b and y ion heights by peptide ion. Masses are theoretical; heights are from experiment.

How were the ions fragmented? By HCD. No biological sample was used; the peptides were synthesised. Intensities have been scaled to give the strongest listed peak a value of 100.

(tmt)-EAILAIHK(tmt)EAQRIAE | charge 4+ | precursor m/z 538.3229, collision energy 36
148.0604[4%] y1
219.0975[2%] y2
359.2128[5%] b1
430.2499[26%] b2
437.5841[41%] y9 3+
445.6235[11%] b8 3+
475.2788[10%] y10 3+
488.2827[2%] y4
488.6377[7%] b9 3+
489.3027[10%] b7 2+
498.9579[6%] y11 3+
512.3168[3%] b10 3+
536.6525[5%] y12 3+
543.3340[61%] b3
555.0029[2%] b11 3+
587.3431[64%] y8 2+
607.0367[2%] b12 3+
616.3413[5%] y5
644.7313[1%] b13 3+
655.8726[100%] y9 2+
668.4104[2%] b14 3+
687.3784[9%] y6
712.4146[27%] y10 2+
727.4551[53%] b5
747.9331[26%] y11 2+
804.4752[8%] y12 2+
816.4210[15%] y7
840.5392[12%] b6

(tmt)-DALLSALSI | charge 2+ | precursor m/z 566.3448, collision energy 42
132.1019[22%] y1
219.1339[36%] y2
345.1971[16%] b1
416.2343[45%] b2
529.3184[100%] b3
642.4024[52%] b4
729.4344[68%] b5
800.4716[30%] b6
913.5556[2%] b7

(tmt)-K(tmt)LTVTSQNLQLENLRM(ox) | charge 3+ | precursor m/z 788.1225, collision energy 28
166.0532[9%] y1
294.2177[4%] b1 2+
322.1544[10%] y2
350.7597[10%] b2 2+
401.2836[31%] b3 2+
435.2384[6%] y3
450.8178[43%] b4 2+
460.2369[4%] y7 2+
501.3416[41%] b5 2+
516.7789[2%] y8 2+
544.8576[27%] b6 2+
549.2814[18%] y4
587.4281[4%] b1
608.8869[59%] b7 2+
665.9084[100%] b8 2+
678.3239[24%] y5
722.4504[82%] b9 2+
786.4797[71%] b10 2+
791.4080[41%] y6
801.5599[3%] b3
843.0217[21%] b11 2+
900.6282[7%] b4
907.5430[17%] b12 2+
919.4666[33%] y7
964.5645[8%] b13 2+
1001.6760[7%] b5
1021.1065[8%] b14 2+
1032.5507[11%] y8
1088.7080[4%] b6
1146.5936[12%] y9
1216.7666[3%] b7
1274.6521[3%] y10
1330.8094[3%] b8
1361.6842[3%] y11
1462.7318[4%] y12

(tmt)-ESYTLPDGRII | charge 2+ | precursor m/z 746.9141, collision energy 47
132.1019[4%] y1
245.1860[16%] y2
359.2128[55%] b1
401.2871[4%] y3
446.2448[54%] b2
458.3085[100%] y4
573.3355[4%] y5
609.3082[52%] b3
670.3882[9%] y6
710.3558[53%] b4
783.4723[3%] y7
823.4399[13%] b5
884.5200[2%] y8
1035.5197[4%] b7
1047.5834[2%] y9
1134.6154[2%] y10

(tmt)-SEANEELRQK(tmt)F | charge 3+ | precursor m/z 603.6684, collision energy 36
166.0863[12%] y1
317.2022[13%] b1
404.2556[5%] y4 2+
446.2448[26%] b2
460.7976[100%] y5 2+
517.2819[27%] b3
523.3442[33%] y2
525.3189[22%] y6 2+
579.8013[16%] b8 2+
631.3249[44%] b4
646.8616[8%] y8 2+
651.4027[42%] y3
682.3802[28%] y9 2+
746.9015[15%] y10 2+
760.3675[70%] b5
889.4100[89%] b6
1002.4941[10%] b7

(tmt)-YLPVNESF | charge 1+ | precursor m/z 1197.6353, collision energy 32
253.1183[1%] y2
393.2336[80%] b1
496.2038[2%] y4
506.3176[100%] b2
603.3704[9%] b3
692.3250[13%] y6
702.4388[17%] b4
805.4091[6%] y7
816.4817[12%] b5
945.5243[14%] b6
1032.5563[5%] b7

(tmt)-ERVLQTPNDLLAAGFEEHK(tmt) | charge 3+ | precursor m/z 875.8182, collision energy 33
257.1710[5%] y2 2+
321.6923[1%] y3 2+
359.2128[3%] b1
376.2757[27%] y1
428.2661[2%] b5 2+
459.7478[1%] y5 2+
478.7899[4%] b6 2+
488.2585[4%] y6 2+
513.3347[21%] y2
515.3139[2%] b2
523.7770[2%] y7 2+
559.2956[1%] y8 2+
584.3378[5%] b8 2+
614.3823[1%] b3
641.8513[100%] b9 2+
698.3933[26%] b10 2+
727.4664[2%] b4
754.9354[13%] b11 2+
771.4199[8%] y4
790.4539[6%] b12 2+
825.9725[1%] b13 2+
835.4410[1%] y13 2+
854.4832[4%] b14 2+
855.5250[5%] b5
918.4882[4%] y5
956.5726[4%] b6
975.5097[14%] y6
1046.5469[11%] y7
1057.0599[1%] b17 2+
1117.5840[12%] y8
1125.5895[2%] b18 2+
1167.6683[2%] b8
1230.6680[4%] y9
1282.6953[15%] b9
1343.7521[1%] y10
1395.7793[3%] b10
1508.8634[1%] b11
1579.9005[2%] b12

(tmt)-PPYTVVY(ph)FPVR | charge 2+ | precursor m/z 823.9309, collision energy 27
175.1190[100%] y1
274.1874[7%] y2
327.2230[9%] b1
371.2401[30%] y3
518.3085[11%] y4
587.3391[23%] b3
688.3867[16%] b4
761.3382[13%] y5
787.4551[25%] b5
860.4066[18%] y6
886.5236[20%] b6
959.4750[10%] y7
1060.5227[13%] y8
1129.5532[12%] b7
1276.6217[23%] b8
1320.6388[24%] y10
1472.7428[23%] b10

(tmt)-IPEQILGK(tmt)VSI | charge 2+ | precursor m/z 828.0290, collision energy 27
343.2543[100%] b1
569.3496[5%] b3
656.9055[21%] y10 2+
669.4315[13%] b8 2+
697.4082[3%] b4
718.9657[26%] b9 2+
732.4817[10%] y5
762.4817[11%] b10 2+
810.4922[6%] b5
845.5658[8%] y6
923.5764[3%] b6
958.6498[3%] y7
1086.7084[3%] y8
1312.8037[69%] y10

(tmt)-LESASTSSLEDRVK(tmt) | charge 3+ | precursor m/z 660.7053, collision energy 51
316.2263[20%] y3 2+
343.2543[70%] b1
373.7397[7%] y4 2+
376.2757[100%] y1
472.2969[90%] b2
475.3441[52%] y2
559.3289[93%] b3
630.3660[68%] b4
717.3980[45%] b5
746.4722[9%] y4
818.4457[15%] b6
819.4308[5%] y13 2+
875.5148[3%] y5
905.4777[8%] b7
992.5098[6%] b8
1075.6309[4%] y7
1263.7106[3%] y9

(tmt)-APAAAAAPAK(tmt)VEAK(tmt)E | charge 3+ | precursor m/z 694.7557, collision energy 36
301.2073[100%] b1
398.2601[2%] b2
469.2972[4%] b3
505.3183[3%] y2
540.3343[7%] b4
576.3555[8%] y3
581.3658[4%] y6 2+
611.3714[6%] b5
639.9003[8%] b10 2+
665.4108[29%] y8 2+
682.4086[6%] b6
689.4346[5%] b11 2+
700.9293[7%] y9 2+
705.3980[5%] y4
736.4479[5%] y10 2+
753.4457[7%] b7
753.9559[4%] b12 2+
771.9664[4%] y11 2+
789.4744[1%] b13 2+
804.4664[3%] y5
807.4850[4%] y12 2+
843.0035[2%] y13 2+
891.5299[13%] y14 2+

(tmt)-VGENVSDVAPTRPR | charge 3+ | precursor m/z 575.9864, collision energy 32
272.1717[8%] y2
313.6903[25%] y5 2+
349.2088[17%] y6 2+
398.7430[100%] y7 2+
515.3027[8%] b3
626.3733[42%] y5
629.3456[42%] b4
697.4104[17%] y6
699.3602[8%] y13 2+
728.4140[17%] b5
930.4730[58%] b7